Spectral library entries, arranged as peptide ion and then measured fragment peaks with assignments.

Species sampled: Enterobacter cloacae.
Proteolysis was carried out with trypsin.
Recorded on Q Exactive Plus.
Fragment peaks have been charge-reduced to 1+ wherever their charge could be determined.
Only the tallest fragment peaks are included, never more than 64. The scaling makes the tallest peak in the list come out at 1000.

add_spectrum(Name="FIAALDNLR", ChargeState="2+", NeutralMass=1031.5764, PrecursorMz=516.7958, mz=[72.082, 74.061, 84.045, 84.082, 86.097, 101.072, 102.056, 104.054, 110.072, 115.087, 120.081, 127.087, 129.103, 136.076, 143.082, 143.118, 147.114, 157.134, 158.093, 159.092, 169.098, 171.113, 173.129, 175.120, 185.129, 185.165, 197.129, 201.124, 214.119, 233.166, 256.167, 261.161, 288.205, 332.197, 402.246, 468.211, 527.269, 557.283, 630.358, 670.366, 701.396, 755.408, 772.433, 784.408, 885.515], rel_int=[113, 16, 18, 38, 716, 10, 17, 15, 64, 24, 528, 15, 41, 38, 16, 16, 16, 27, 18, 11, 16, 13, 42, 104, 26, 25, 10, 33, 15, 616, 13, 181, 12, 60, 128, 10, 36, 27, 130, 14, 207, 13, 1000, 35, 36], label=["", "", "", "", "imm. L/I", "", "", "", "", "internal-AA-CO", "imm. F", "", "", "", "internal-AA", "", "", "internal-IA-CO", "y1-NH3", "", "", "", "", "y1", "internal-IA", "", "", "", "", "a2", "internal-IAA", "b2", "y2", "b3", "y3", "", "", "", "y5", "", "y6", "y7-NH3", "y7", "", "y8"])
Assignment confidence: 0.99

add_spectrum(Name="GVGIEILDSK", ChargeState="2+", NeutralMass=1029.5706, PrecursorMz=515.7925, mz=[72.082, 74.061, 84.045, 84.081, 86.097, 101.072, 102.055, 110.072, 120.081, 129.066, 129.103, 130.087, 136.076, 143.118, 147.113, 157.097, 171.113, 173.129, 175.119, 185.165, 199.181, 201.123, 214.119, 215.140, 227.176, 234.145, 237.135, 243.134, 257.125, 260.197, 299.209, 300.156, 308.169, 326.171, 344.182, 349.172, 389.241, 397.210, 415.220, 421.256, 460.279, 462.256, 480.257, 494.234, 506.787, 544.263, 557.380, 573.363, 575.342, 596.353, 652.303, 674.409, 686.375, 704.382, 724.413, 771.478, 785.446, 803.452, 817.454, 874.491, 916.535, 942.555, 1013.590, 1294.767], rel_int=[164, 36, 40, 38, 1000, 26, 55, 95, 55, 32, 406, 24, 23, 115, 52, 106, 46, 19, 47, 21, 273, 22, 61, 38, 101, 84, 28, 42, 54, 67, 34, 31, 21, 20, 19, 56, 21, 29, 29, 40, 47, 45, 19, 44, 18, 38, 88, 28, 54, 33, 25, 88, 31, 212, 31, 59, 38, 240, 30, 195, 77, 36, 61, 19], label=["imm. V", "", "imm. E-H2O", "imm. K-NH3", "imm. L/I", "", "imm. E", "", "", "", "a2", "y1-NH3", "", "internal-GI-CO", "y1", "b2", "internal-GI", "", "", "", "internal-IL-CO", "", "b3", "internal-IE-CO", "internal-IL", "y2", "", "internal-IE", "", "", "", "internal-GIE", "", "", "y6-NH3²⁺", "y3", "", "", "", "", "", "y4", "", "", "precursor-H2O²⁺", "", "", "", "y5", "", "", "", "y6-H2O", "y6", "", "", "", "", "", "y8", "", "", "", ""])
Assignment confidence: 0.99

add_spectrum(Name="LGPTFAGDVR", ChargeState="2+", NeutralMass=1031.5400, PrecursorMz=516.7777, mz=[72.082, 84.045, 86.097, 101.072, 120.081, 127.087, 129.067, 143.119, 155.082, 158.093, 171.113, 175.119, 181.097, 183.113, 185.165, 199.108, 199.181, 203.119, 210.125, 211.109, 219.114, 221.129, 228.135, 231.112, 238.119, 249.125, 256.130, 274.188, 296.198, 313.223, 323.209, 328.166, 341.219, 346.177, 351.204, 357.193, 375.203, 383.202, 385.189, 389.218, 403.203, 417.213, 422.721, 446.238, 453.247, 456.223, 460.234, 498.271, 522.236, 571.254, 579.257, 589.263, 664.343, 692.341, 747.376, 747.384, 765.390, 775.376, 805.425, 862.444, 901.441, 901.456, 904.489, 919.465], rel_int=[223, 32, 348, 12, 45, 90, 17, 49, 87, 16, 294, 122, 104, 62, 42, 204, 39, 14, 21, 17, 17, 22, 301, 41, 70, 29, 80, 1000, 23, 44, 15, 47, 98, 40, 39, 16, 19, 13, 28, 32, 15, 24, 21, 225, 14, 34, 18, 27, 35, 19, 457, 94, 867, 329, 47, 109, 560, 122, 196, 644, 24, 64, 16, 269], label=["imm. V", "", "imm. L/I", "internal-AG-CO", "imm. F", "internal-GP-CO", "internal-AG", "a2", "internal-GP", "y1-NH3", "b2", "y1", "internal-PT-H2O", "", "", "internal-PT", "", "", "", "", "internal-FA", "internal-TF-CO", "", "internal-TF-H2O", "internal-GPT-H2O", "internal-TF", "internal-GPT", "y2", "", "", "", "internal-PTF-H2O", "", "internal-PTF", "b4-H2O", "", "", "y7²⁺", "", "y3", "", "internal-PTFA", "y8-H2O²⁺", "y4", "", "", "y9²⁺", "b5-H2O", "", "", "", "internal-PTFAGD", "y6", "", "y7-H2O", "", "y7", "", "", "y8", "", "y9-H2O", "", "y9"])
Assignment confidence: 0.99